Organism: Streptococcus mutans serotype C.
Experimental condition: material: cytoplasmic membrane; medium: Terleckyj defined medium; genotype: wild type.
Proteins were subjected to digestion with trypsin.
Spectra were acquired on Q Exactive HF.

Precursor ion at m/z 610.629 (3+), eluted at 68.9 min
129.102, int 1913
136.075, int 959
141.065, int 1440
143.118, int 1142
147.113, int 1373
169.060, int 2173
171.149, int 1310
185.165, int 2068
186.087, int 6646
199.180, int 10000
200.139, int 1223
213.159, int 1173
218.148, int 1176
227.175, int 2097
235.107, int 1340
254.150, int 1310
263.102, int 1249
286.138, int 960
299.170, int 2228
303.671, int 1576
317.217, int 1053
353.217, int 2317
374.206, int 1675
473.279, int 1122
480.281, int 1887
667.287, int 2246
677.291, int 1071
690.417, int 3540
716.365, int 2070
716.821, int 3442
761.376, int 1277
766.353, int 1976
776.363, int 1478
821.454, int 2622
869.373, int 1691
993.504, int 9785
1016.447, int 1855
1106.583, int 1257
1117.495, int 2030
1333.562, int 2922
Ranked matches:
- KAQQSSSSQSNNNQPPK - about even
Fragment assignments:
mz,ion
129.102,y1-H2O
147.113,y1
200.139,b2
Probable second peptide in the scan: IIGDMPIYVAK (2+), giving y2 218.148, b2 227.175, y3 317.217, y4 480.281, y6 690.417, y7 821.454, y9 993.504